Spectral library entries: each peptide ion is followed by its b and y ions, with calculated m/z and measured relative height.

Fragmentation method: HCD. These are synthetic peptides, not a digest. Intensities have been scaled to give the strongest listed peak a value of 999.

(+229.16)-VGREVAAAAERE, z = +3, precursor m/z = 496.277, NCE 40
148.060 = 180 y1
271.684 = 549 b3++
288.143 = 70 y5++
304.162 = 460 y2
329.239 = 210 b1
336.206 = 320 b4++
385.740 = 90 b5++
386.260 = 200 b2
421.258 = 160 b6++
433.204 = 100 y3
456.777 = 599 b7++
492.295 = 999 b8++
504.241 = 320 y4
527.814 = 789 b9++
575.278 = 619 y5
579.797 = 130 y11++
592.335 = 679 b10++
646.315 = 709 y6
717.353 = 729 y7
816.421 = 290 y8
912.546 = 60 b7
945.464 = 120 y9
983.584 = 50 b8

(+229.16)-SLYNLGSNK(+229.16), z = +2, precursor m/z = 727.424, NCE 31
317.202 = 599 b1
376.276 = 330 y1
430.286 = 679 b2
490.319 = 210 y2
577.351 = 220 y3
593.350 = 539 b3
634.372 = 999 y4
707.393 = 759 b4
747.456 = 430 y5
820.477 = 440 b5
861.499 = 549 y6
877.498 = 200 b6
964.530 = 170 b7
1024.562 = 569 y7
1078.573 = 190 b8
1137.646 = 270 y8

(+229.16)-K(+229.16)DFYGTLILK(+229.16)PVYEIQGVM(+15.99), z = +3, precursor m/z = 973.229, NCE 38
166.053 = 999 y1
265.122 = 230 y2
294.218 = 10 b1++
322.143 = 80 y3
351.731 = 330 b2++
425.265 = 70 b3++
450.202 = 70 y4
506.797 = 90 b4++
535.308 = 110 b5++
563.286 = 20 y5
585.832 = 380 b6++
587.428 = 100 b1
642.374 = 480 b7++
698.916 = 270 b8++
702.455 = 200 b2
755.458 = 100 b9++
849.523 = 50 b3
934.087 = 689 b10++
982.613 = 30 b11++
1012.587 = 50 b4
1032.147 = 130 b12++
1069.608 = 40 b5
1113.679 = 100 b13++
1170.656 = 70 b6
1178.200 = 270 b14++
1234.742 = 60 b15++
1283.740 = 90 b7
1298.771 = 30 b16++
1327.282 = 20 b17++
1396.824 = 90 b8
1509.908 = 60 b9

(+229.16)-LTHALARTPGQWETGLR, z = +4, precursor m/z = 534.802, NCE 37
175.119 = 500 y1
288.203 = 49 y2
291.184 = 524 b3++
326.703 = 231 b4++
343.254 = 560 b1
345.224 = 195 y3
383.245 = 73 b5++
418.763 = 24 b6++
444.302 = 999 b2
446.272 = 609 y4
459.272 = 24 b11+++
496.814 = 73 b7++
522.267 = 24 y9++
547.338 = 49 b8++
575.315 = 426 y5
581.361 = 219 b3
624.375 = 207 b10++
650.841 = 24 y11++
652.398 = 146 b4
686.360 = 122 y12++
688.404 = 244 b11++
742.902 = 244 y13++
761.394 = 231 y6
765.482 = 37 b5
778.421 = 219 y14++
781.444 = 49 b12++
836.519 = 49 b6
846.950 = 24 y15++
889.453 = 24 y7
946.474 = 61 y8
1043.527 = 207 y9
1144.575 = 61 y10

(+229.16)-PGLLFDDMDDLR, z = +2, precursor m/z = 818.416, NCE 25
175.119 = 60 y1
288.203 = 999 y2
384.244 = 20 b2
403.230 = 190 y3
497.328 = 70 b3
610.413 = 70 b4
649.297 = 210 y5
757.481 = 50 b5
764.324 = 170 y6
872.508 = 170 b6
879.351 = 20 y7
987.535 = 180 b7
1026.420 = 30 y8
1118.575 = 20 b8
1139.504 = 30 y9
1233.602 = 80 b9
1348.629 = 320 b10
1461.713 = 10 b11